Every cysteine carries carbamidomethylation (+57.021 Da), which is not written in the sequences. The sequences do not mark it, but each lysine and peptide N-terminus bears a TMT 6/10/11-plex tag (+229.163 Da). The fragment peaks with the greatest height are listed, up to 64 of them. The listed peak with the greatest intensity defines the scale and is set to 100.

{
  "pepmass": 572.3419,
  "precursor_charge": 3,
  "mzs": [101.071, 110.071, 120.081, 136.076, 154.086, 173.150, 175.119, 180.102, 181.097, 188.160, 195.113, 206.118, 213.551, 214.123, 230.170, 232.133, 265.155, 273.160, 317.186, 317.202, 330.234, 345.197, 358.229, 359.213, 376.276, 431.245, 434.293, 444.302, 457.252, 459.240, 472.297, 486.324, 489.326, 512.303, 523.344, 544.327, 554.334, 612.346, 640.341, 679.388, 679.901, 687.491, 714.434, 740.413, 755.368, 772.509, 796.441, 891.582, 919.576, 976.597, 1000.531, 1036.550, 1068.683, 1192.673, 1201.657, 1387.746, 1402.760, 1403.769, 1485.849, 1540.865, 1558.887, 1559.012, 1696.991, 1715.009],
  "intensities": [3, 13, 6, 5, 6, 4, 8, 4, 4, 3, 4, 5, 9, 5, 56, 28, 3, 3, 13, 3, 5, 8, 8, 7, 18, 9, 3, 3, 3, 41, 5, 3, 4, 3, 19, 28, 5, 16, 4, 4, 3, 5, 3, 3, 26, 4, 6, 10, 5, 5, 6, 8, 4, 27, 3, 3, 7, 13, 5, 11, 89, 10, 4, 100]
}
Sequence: QKGFGTDFK, almost certain, 99%
Elemental formula: C71[13C]12H130N15[15N]3O20; Monoisotopic mass: 1714.0022 Da; Mass error: +0.9 ppm; Matched intensity: 38%; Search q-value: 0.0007; Neutral mass: 1714.004 Da; Order not fixed by the main ion series: T6-D7
Identified fragments: Q immonium = 101.071 | F immonium = 120.081 | intact tag = 230.170 | a1 = 330.234 | b1 = 358.229 | y1 = 376.276 | y2 = 523.344 | a2 = 687.491 | b3 = 772.509 | y5 = 796.441 | a4 = 891.582 | b4 = 919.576 | b5 = 976.597 | y7 = 1000.531 | b7 = 1192.673 | prec = 1715.009

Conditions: organism=Homo sapiens. Recorded for this sample: material: esophageal biopsy; multiplexed: Barrett's esophagus, paired adjacent normal and non-Barrett's control biopsies. Proteins were proteolysed with trypsin. Acquisition was done on Q Exactive HF-X. The peak lists were processed by MaxQuant, which moves fragments of known charge to their 1+ m/z.